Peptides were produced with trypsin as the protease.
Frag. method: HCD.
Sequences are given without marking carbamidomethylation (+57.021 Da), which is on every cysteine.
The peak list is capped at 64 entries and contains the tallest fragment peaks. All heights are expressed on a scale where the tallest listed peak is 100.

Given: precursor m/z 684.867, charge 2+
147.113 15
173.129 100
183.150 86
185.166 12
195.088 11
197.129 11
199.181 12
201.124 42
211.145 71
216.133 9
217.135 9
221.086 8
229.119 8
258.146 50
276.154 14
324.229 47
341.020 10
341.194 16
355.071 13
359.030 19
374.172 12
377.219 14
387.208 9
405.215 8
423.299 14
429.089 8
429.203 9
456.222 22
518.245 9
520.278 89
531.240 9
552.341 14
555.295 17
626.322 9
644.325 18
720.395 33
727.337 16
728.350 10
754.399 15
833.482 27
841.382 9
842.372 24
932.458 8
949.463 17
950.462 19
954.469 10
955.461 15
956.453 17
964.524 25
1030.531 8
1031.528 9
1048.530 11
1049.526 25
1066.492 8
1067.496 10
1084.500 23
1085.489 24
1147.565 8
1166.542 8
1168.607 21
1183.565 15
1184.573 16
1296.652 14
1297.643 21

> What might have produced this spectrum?
  SLGFMISLPFEK (near certain, 99%)

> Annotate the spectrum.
{"147.113": "y1", "173.129": "a2", "201.124": "b2", "258.146": "b3", "276.154": "y2", "374.172": "internal PFE", "377.219": "a4", "387.208": "b4-H2O", "405.215": "b4", "518.245": "b5-H2O", "520.278": "y4", "720.395": "y6", "833.482": "y7", "964.524": "y8", "1168.607": "y10"}

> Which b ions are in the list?
b2, b3 and b4.

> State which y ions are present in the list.
y1, y2, y4, y6, y7, y8 and y10.